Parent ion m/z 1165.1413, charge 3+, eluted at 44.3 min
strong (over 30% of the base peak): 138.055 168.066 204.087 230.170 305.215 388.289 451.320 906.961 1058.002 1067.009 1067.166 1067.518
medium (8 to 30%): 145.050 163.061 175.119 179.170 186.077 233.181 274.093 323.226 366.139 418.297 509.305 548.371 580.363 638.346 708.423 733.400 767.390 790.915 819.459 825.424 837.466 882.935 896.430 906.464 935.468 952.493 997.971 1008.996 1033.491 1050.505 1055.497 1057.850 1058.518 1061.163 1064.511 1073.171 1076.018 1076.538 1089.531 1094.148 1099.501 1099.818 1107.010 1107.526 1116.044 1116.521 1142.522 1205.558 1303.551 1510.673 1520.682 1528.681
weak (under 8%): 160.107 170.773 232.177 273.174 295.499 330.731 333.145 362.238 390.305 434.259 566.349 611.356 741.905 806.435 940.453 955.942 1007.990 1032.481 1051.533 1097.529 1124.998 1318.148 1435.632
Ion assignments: 451.320 = y1, 580.363 = y2, 708.423 = y3, 837.466 = y4, 952.493 = y5, 1067.518 = y6, 362.238 = b1, 509.305 = b2, 638.346 = b3, 767.390 = b4, 896.430 = b5, 1033.491 = b6, 733.400 = b7^2, 790.915 = b8^2, 819.459 = y4-18, 935.468 = y5-17, 825.424 = b9-98^2, 882.935 = b10-98^2, 940.453 = b11-98^2, 997.971 = b12-98^2, 305.215 = whole tag
Leading candidate: [+304.2071]-GFEEEHK[+304.2071]DS[+79.9663]DDDS[+79.9663]S[+79.9663]DDEQEK[+304.2071] (prob. 0.99)
Modifications: a TMTpro tag on the N-terminus, a TMTpro tag on K7, phosphorylation on S9, phosphorylation on S13, phosphorylation on S14 and a TMTpro tag on K20; Intensity explained: 29%; Cleavages seen: 14 of 19; Order taken from the database: S9-S14

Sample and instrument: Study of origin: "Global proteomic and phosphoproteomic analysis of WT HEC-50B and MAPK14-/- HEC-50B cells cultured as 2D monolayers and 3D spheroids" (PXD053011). Taxonomy: Homo sapiens. The protease here was trypsin. The peptide ions were fragmented by HCD; the mass spectrometer was Orbitrap Exploris 480.